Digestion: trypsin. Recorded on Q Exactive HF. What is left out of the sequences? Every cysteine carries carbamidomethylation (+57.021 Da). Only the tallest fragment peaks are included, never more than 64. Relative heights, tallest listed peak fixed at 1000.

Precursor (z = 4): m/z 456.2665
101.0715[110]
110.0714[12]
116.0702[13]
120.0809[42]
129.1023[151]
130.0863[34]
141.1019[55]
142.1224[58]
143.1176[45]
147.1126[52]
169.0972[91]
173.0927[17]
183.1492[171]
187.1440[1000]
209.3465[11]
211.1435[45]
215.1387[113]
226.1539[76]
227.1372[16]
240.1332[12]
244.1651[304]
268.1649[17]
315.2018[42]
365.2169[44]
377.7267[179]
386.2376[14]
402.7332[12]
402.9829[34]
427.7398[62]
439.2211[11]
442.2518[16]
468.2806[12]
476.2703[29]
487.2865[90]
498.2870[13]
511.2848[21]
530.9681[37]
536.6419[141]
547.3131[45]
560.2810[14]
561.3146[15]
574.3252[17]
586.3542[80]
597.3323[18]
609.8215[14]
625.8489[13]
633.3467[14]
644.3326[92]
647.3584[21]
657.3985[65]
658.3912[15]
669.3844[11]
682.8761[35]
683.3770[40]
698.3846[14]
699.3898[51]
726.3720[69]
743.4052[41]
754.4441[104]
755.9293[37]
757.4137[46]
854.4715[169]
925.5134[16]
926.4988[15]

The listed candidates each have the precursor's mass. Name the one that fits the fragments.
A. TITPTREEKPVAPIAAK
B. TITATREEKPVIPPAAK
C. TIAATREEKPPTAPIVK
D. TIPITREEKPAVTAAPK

(D)

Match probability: 0.99
Peak annotations:
ion	m/z
y1-H2O	129.1023
y1-NH3	130.0863
internal PA-CO	141.1019
y1	147.1126
internal PA	169.0972
internal TA	173.0927
internal IP-CO	183.1492
a2	187.1440
internal IP	211.1435
b2	215.1387
y2-H2O	226.1539
y2-NH3	227.1372
internal AAP	240.1332
y2	244.1651
internal PAV	268.1649
y3	315.2018
y8²⁺	377.7267
y4	386.2376
y15⁴⁺	402.7332
y5	487.2865
internal PAVTAA	511.2848
y15³⁺	536.6419
b10-H2O²⁺	574.3252
y6	586.3542
internal PITRE	597.3323
y7	657.3985
y13²⁺	699.3898
internal PITREE	726.3720
y8	754.4441
y14²⁺	755.9293